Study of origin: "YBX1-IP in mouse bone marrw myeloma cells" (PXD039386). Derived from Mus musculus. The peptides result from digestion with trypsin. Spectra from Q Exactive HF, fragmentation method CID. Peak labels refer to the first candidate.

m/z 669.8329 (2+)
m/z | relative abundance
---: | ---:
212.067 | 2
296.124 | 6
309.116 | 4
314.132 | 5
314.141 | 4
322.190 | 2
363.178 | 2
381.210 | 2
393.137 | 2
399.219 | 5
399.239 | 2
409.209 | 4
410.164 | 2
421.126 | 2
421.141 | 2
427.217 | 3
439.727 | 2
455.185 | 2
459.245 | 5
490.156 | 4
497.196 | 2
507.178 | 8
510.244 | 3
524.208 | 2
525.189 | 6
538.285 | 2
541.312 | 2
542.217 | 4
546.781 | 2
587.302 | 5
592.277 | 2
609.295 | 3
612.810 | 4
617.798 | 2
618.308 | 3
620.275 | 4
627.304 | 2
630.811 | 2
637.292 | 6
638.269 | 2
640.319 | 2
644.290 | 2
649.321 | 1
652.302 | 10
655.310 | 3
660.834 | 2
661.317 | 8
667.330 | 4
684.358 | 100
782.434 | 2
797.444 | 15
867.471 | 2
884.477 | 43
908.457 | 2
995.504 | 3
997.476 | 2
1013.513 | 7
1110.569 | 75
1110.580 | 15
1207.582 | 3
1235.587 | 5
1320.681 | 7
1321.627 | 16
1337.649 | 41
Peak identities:
- 322.190: y(2) +FR
- 459.245: y(3) +H
- 587.302: y(4) +Q
- 684.358: y(5) +P
- 797.444: y(6) +L
- 399.219: y(6)(2+)
- 884.477: y(7) +S
- 1013.513: y(8) +E
- 1110.569: y(9) +P
- 612.810: y(10)(2+) +N
- 455.185: b(4)
- 542.217: b(5) +S
- 655.310: b(6) +L
- 667.330: y(5)-17
- 995.504: y(8)-18
- 546.781: y(9)-18(2+)
- 1207.582: y(10)-17
- 212.067: b(2)-17
- 309.116: b(3)-17
- 524.208: b(5)-18
- 525.189: b(5)-17
- 637.292: b(6)-18
- 638.269: b(6)-17
- 660.834: precursor-18(2+)
- 661.317: precursor-17(2+)
- 363.178: int(PQH)
- 427.217: int(PESL)
- 510.244: int(PQHF)
Candidate peptides:
1. NNPESLPQHFR	very strong, 99%
Modifications: none
Monoisotopic mass: 1337.6476 Da
Backbone bonds with an ion: 9 of 10
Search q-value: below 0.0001
Protein match: LIM domain and actin-binding protein 1 (Lima1, Q9ERG0)
Species: Mus musculus
Order not fixed by the main ion series: F10-R11